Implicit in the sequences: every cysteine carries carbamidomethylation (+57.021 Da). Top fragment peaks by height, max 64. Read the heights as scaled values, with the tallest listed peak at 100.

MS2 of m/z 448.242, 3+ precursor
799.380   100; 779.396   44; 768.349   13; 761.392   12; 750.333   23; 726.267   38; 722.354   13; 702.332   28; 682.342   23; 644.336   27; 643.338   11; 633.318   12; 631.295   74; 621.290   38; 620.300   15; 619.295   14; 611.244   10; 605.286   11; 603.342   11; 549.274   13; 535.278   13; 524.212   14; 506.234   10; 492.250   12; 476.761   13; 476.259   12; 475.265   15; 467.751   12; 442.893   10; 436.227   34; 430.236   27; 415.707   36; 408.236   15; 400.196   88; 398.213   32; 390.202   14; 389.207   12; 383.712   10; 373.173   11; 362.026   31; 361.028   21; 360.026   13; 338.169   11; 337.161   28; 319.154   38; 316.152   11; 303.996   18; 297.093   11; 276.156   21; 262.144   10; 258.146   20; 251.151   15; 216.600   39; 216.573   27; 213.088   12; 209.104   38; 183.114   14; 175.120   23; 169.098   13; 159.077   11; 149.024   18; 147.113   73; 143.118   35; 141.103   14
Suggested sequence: HAQVKPDGTYVK
Match confidence: 99%
Lower-ranked matches: none
PTMs: none | Calculated mass: 1341.7041 Da | Share of listed intensity explained: 22% | Bond coverage: 7 of 11 | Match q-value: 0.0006 | Protein match: Peroxisomal acyl-coenzyme A oxidase 1 (ACOX1, Q3SZP5) | Residues: 256-267 | Residues the ladder does not order: H1-A2, D7-Y10
Fragment assignments:
  147.11 y1+
  682.34 y6+
  779.40 y7+
  390.20 y7++
  209.10 b2+
  337.16 b3+
  436.23 b4+
  549.27 b10++
  761.39 y7-H2O+
  319.15 b3-H2O+
  408.24 a4+

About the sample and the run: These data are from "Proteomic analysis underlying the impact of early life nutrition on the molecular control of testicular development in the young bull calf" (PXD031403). The sample was sourced from Bos taurus. Sample details: material: testes parenchyma. Protein digestion was performed with trypsin. Fragment spectra were generated by HCD and measured on Q Exactive.